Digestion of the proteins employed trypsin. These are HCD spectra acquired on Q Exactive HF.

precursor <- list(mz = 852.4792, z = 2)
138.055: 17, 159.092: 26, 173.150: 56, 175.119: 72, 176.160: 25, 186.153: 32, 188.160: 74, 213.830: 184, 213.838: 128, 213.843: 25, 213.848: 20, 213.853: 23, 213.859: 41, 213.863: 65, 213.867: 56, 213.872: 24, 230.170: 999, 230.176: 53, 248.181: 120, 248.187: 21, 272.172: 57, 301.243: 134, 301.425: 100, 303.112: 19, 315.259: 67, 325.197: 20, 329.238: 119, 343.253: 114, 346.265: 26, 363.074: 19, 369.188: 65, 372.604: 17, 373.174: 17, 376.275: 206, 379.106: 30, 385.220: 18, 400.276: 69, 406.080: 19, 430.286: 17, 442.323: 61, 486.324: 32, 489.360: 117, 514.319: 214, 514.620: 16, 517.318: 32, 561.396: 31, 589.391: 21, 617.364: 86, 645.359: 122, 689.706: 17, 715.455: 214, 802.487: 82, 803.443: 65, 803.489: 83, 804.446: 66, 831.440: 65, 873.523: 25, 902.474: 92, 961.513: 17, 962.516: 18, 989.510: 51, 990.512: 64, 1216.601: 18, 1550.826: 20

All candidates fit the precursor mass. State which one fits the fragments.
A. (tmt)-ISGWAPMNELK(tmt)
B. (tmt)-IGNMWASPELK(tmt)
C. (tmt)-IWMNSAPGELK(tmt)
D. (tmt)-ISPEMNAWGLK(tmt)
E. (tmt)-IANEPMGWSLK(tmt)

B; (tmt)-IGNMWASPELK(tmt).

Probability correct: 99%
Fragment ions:
230.170: whole tag
715.455: y4
514.319: b3
376.275: y1
645.359: b4
489.360: y2
343.253: b1
902.474: b6
617.364: a4
803.489: y5 iso1
802.487: y5
400.276: b2
315.259: a1
804.446: a5 iso1
831.440: b5
803.443: a5
989.510: b7
486.324: a3
159.092: imm W
873.523: y6
303.112: int GNM
962.516: a7 iso1
961.513: a7